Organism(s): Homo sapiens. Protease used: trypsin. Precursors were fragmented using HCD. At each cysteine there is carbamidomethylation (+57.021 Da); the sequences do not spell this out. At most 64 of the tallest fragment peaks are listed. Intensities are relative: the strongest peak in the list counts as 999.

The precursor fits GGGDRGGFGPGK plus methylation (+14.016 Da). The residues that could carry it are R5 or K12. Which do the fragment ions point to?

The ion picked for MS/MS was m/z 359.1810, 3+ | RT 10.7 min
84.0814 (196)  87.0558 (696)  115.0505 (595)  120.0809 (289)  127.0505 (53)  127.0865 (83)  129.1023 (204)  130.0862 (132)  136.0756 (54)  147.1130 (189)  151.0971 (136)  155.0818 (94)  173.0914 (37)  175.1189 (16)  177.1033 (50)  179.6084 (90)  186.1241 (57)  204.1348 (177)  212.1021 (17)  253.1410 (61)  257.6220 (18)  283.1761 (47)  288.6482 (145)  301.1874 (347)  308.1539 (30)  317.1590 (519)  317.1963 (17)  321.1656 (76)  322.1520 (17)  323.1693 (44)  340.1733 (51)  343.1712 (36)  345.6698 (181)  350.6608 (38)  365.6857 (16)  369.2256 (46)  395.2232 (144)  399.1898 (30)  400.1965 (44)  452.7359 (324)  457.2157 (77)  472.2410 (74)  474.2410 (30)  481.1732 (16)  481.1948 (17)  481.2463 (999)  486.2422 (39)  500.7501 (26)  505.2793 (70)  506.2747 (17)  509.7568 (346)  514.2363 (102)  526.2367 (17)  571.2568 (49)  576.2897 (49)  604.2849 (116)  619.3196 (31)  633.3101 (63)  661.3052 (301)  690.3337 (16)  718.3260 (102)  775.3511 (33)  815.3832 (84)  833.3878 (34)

site: R5 | peptide: GGGDR(me)GGFGPGK. The ion evidence from y1+ at 147.1130, y2+ at 204.1348 and y3+ at 301.1874 matches a modified R5 and not a modification on K12.

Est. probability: 99%
What each peak is: 147.1130 [y1+], 204.1348 [y2+], 301.1874 [y3+], 151.0971 [y3++], 179.6084 [y4++], 505.2793 [y5+], 253.1410 [y5++], 619.3196 [y7+], 395.2232 [y8++], 452.7359 [y9++], 481.2463 [y10++], 321.1656 [y10+++], 509.7568 [y11++], 340.1733 [y11+++], 115.0505 [b2+], 457.2157 [b5+], 514.2363 [b6+], 257.6220 [b6++], 571.2568 [b7+], 718.3260 [b8+], 775.3511 [b9+], 129.1023 [y1-H2O+], 130.0862 [y1-NH3+], 186.1241 [y2-H2O+], 283.1761 [y3-H2O+], 472.2410 [y10-H2O++], 500.7501 [y11-H2O++], 350.6608 [b8-H2O++], 87.0558 [a2+], 486.2422 [a6+], 690.3337 [a8+], 127.0865 [int. GP-CO], 155.0818 [int. GP], 212.1021 [int. GPG], 343.1712 [int. GDR(me)], 400.1965 [int. GGDR(me)], 84.0814 [imm(K-NH3)], 120.0809 [imm(F)]